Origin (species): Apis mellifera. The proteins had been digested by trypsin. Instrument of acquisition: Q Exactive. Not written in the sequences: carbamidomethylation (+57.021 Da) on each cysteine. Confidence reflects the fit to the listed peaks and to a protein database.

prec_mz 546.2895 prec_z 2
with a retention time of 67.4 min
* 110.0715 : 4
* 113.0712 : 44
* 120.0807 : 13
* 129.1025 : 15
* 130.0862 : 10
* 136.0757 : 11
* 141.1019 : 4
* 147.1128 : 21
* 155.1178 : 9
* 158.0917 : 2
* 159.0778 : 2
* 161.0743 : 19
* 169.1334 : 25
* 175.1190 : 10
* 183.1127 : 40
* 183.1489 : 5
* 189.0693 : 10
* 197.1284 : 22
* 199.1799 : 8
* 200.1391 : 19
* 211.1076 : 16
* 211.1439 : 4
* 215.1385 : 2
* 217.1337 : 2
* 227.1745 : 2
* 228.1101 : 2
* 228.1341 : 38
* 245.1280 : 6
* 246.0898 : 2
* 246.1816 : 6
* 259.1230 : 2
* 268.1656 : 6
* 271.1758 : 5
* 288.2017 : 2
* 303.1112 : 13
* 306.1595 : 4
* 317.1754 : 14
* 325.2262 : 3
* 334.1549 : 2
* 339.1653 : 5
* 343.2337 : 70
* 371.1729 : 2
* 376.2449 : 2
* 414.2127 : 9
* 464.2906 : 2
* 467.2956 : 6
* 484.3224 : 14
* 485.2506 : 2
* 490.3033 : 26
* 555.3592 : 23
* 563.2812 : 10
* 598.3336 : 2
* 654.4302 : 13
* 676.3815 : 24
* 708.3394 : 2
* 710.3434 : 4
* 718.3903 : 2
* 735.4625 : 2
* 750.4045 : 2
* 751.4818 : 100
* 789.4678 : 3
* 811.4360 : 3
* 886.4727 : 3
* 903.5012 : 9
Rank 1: GMNIWFPVK
Confidence: 99%
Chemical formula: C53H78N12O11S; Precursor error: +1.0 ppm; Explained intensity: 33%; Bond coverage: 7 of 8; From protein: Cytochrome P450 9e2 (410492, A0A7M7GTV9); Species: Apis mellifera; Order taken from the database: G1-M2
Peak assignments: {"120.0807": "imm. F", "129.1025": "y1-18", "130.0862": "y1-17", "147.1128": "y1", "161.0743": "a2", "189.0693": "b2", "246.1816": "y2", "303.1112": "b3", "325.2262": "y3-18", "343.2337": "y3", "414.2127": "internal NIW", "490.3033": "y4", "676.3815": "y5", "789.4678": "y6", "886.4727": "y7-17", "903.5012": "y7"}